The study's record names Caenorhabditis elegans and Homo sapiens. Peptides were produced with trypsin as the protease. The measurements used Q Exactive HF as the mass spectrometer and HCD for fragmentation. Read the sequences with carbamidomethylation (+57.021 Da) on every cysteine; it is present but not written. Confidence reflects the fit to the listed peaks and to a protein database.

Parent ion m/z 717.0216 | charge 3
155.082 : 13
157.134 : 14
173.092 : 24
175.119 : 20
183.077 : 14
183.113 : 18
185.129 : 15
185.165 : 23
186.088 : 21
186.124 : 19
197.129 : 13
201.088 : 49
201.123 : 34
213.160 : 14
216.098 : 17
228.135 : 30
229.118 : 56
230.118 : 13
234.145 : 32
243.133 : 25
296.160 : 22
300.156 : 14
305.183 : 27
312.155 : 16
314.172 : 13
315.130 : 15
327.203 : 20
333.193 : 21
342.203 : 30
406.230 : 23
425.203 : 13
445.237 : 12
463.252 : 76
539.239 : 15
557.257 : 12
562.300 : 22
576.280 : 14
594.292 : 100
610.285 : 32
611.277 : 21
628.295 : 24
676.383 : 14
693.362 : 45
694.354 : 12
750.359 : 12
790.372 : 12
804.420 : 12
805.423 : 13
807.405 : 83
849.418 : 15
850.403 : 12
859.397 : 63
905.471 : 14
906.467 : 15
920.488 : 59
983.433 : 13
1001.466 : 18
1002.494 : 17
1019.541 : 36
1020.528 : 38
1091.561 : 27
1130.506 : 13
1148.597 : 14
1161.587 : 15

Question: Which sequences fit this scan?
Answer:
#1 EALENASTNAEVLNVMGTASK (99%)

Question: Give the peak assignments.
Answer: {"y(2)": 234.145, "y(3)": 305.183, "y(4)": 406.230, "y(5)": 463.252, "y(6)": 594.292, "y(7)": 693.362, "y(8)": 807.405, "y(9)": 920.488, "y(11)": 1148.597, "b(2)": 201.088, "b(3)": 314.172, "b(5)": 557.257, "b(6)": 628.295, "b(10)": 1001.466, "b(11)": 1130.506, "y(5)-H2O": 445.237, "y(6)-H2O": 576.280, "y(8)-NH3": 790.372, "b(2)-H2O": 183.077, "b(3)-H2O": 296.160, "b(4)-H2O": 425.203, "b(6)-H2O": 610.285, "b(10)-H2O": 983.433, "a(2)": 173.092, "internal AL-CO": 157.134, "internal AL": 185.129, "internal VL-CO": 185.165, "internal NA": 186.088, "internal EV-CO": 201.123, "internal VL": 213.160, "internal TN": 216.098, "internal LN": 228.135, "internal EV": 229.118, "internal LE": 243.133, "internal AEV": 300.156, "internal ENA": 315.130, "internal VLN": 327.203, "internal EVL": 342.203}